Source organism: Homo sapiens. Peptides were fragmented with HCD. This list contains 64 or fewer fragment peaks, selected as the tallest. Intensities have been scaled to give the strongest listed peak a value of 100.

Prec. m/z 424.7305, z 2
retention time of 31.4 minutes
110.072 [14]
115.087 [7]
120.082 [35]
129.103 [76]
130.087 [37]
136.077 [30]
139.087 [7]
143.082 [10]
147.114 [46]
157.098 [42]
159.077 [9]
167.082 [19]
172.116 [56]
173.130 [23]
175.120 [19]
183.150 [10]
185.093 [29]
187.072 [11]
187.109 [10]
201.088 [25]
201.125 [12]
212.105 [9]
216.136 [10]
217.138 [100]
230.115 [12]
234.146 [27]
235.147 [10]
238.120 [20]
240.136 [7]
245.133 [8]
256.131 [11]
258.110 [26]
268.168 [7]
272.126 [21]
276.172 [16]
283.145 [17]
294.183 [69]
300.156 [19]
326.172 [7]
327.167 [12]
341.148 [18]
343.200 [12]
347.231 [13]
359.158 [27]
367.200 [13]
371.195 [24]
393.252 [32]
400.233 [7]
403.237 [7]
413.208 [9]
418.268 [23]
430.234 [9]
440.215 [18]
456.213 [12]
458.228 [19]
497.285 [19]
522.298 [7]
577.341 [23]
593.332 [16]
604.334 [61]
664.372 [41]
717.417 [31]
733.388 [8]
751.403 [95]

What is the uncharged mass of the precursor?
847.446 Da. Working: subtract the proton mass 1.00728 from the m/z, then multiply by 2.

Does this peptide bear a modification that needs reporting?
Negative.

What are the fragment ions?
mz,ion
147.114,y1
294.183,y2
393.252,y3
522.298,y4
593.332,y5
664.372,y6
751.403,y7
185.093,b2
256.131,b3
327.167,b4
456.213,b5
129.103,y1-18
130.087,y1-17
276.172,y2-18
733.388,y7-18
367.200,y7-18(2+)
167.082,b2-18
238.120,b3-18
157.098,a2
212.105,SAA-18 internal
230.115,SAA internal
272.126,AAE internal
300.156,AEV internal
359.158,SAAE internal
371.195,AAEV internal
120.082,F immonium

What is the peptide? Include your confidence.
1. PSAAEVFK 0.99

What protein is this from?
Kelch repeat and BTB domain-containing protein 6 (KBTBD6, Q86V97), residues 256 to 263; the same sequence is also encoded elsewhere (other genes: 1).

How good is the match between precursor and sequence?
The expected m/z is 424.7293, making the error +2.9 ppm.

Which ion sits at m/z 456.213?
mz=456.213; ion=b5; description=the first 5 residues (PSAAE), charge 1+

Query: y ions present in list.
y1, y2, y3, y4, y5, y6 and y7.